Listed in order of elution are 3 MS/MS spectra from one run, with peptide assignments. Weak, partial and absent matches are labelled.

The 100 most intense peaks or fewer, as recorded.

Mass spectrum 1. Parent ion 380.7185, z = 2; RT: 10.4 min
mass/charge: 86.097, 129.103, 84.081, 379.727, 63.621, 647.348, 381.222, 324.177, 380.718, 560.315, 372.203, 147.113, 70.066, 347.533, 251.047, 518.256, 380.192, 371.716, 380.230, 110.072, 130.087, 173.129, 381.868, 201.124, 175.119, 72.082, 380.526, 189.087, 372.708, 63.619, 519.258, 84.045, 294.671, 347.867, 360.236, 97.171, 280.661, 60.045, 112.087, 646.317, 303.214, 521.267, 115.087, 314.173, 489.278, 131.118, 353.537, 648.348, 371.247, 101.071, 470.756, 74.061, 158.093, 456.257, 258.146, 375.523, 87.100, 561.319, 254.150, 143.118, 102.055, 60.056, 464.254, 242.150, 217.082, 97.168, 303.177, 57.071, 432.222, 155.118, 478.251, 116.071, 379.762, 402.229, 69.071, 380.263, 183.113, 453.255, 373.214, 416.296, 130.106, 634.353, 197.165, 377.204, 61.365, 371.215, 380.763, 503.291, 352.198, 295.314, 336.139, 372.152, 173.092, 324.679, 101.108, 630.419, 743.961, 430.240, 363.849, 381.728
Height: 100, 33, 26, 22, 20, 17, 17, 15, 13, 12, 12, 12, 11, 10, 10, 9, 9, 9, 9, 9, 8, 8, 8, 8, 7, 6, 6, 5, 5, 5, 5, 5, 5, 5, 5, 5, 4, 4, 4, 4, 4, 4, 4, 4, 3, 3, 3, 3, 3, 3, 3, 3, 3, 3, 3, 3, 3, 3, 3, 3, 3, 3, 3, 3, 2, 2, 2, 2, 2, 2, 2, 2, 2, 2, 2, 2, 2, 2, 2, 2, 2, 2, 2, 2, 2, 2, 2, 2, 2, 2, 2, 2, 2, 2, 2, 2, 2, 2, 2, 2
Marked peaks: y1 +K (147.113), y2 +R (303.214), y3 +G (360.236), y4 +E (489.278), y5 +A (560.315), y5++ (280.661), y6 +S (647.348), y6++ (324.177), b2 +IS (201.124), y1-H2O (129.103), y1-NH3 (130.087), b2-H2O (183.113), b3-H2O (254.150), a2 (173.129), parent-H2O++ (371.716), parent-NH3++ (372.203), parent++ (380.718), imm(S) (60.045), imm(E-H2O) (84.045), imm(K-NH3) (84.081), imm(L/I) (86.097), imm(K) (101.108), imm(E) (102.055), imm(R-NH3) (112.087), imm(L/I) isotope (87.100), y1-H2O isotope (130.106), y6++ isotope (324.679), parent-NH3++ isotope (372.708), y5 isotope (561.319), y6 isotope (648.348)
Putative IDs:
#1 ISAEGRK (0.95)
Explained intensity: 52%
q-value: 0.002
Observed mass: 759.422 Da

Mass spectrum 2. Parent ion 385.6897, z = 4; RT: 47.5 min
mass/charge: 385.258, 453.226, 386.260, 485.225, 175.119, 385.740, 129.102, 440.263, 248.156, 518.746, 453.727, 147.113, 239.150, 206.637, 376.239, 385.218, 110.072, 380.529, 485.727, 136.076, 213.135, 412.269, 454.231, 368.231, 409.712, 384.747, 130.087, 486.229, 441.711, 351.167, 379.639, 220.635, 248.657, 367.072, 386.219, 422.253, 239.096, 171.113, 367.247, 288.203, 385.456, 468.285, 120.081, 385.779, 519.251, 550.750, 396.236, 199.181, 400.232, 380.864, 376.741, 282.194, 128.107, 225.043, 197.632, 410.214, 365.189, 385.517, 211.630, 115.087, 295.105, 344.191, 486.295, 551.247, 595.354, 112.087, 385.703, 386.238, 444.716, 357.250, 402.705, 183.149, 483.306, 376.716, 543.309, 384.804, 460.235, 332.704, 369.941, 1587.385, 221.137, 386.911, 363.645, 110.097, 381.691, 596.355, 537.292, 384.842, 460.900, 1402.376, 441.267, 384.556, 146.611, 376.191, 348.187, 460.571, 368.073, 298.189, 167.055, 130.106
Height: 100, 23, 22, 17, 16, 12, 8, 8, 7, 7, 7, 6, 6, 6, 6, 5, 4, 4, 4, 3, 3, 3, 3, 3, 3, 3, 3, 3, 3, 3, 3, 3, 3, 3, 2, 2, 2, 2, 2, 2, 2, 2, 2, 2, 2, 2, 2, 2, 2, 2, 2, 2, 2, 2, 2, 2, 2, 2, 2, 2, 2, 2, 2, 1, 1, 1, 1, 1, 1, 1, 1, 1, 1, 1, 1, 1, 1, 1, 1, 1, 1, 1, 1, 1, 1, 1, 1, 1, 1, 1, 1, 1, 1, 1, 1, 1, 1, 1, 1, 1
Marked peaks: none made
Putative IDs: not identified
Observed mass: 1538.730 Da

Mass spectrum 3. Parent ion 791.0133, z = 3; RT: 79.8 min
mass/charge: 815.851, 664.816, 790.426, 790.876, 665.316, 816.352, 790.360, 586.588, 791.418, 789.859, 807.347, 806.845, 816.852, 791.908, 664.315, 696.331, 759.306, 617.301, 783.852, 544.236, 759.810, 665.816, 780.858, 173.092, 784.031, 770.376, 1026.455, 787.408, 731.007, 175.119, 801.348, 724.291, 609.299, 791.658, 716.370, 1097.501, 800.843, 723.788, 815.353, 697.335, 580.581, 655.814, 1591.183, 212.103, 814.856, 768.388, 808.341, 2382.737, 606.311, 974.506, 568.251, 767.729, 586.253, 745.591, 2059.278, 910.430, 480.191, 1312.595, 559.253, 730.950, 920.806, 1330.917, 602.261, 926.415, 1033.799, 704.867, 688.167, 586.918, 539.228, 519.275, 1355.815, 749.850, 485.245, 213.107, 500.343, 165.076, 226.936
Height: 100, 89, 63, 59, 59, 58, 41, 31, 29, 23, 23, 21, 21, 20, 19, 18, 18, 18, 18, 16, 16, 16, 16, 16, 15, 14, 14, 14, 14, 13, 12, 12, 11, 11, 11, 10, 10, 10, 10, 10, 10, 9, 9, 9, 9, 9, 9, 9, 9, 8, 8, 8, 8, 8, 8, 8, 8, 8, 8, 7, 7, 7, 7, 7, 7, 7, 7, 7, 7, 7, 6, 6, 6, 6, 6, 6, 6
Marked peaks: none made
Putative IDs: no peptide assigned
Observed mass: 2370.018 Da

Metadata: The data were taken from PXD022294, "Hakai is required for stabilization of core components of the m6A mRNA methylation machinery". Source species: Drosophila melanogaster. Conditions of this sample: strain: S2R+; material: cells; genotype: control knockdown (lacZ dsRNA). The proteins underwent trypsin digestion. Mass spectrometer: Q Exactive Plus. Fragmentation method: HCD.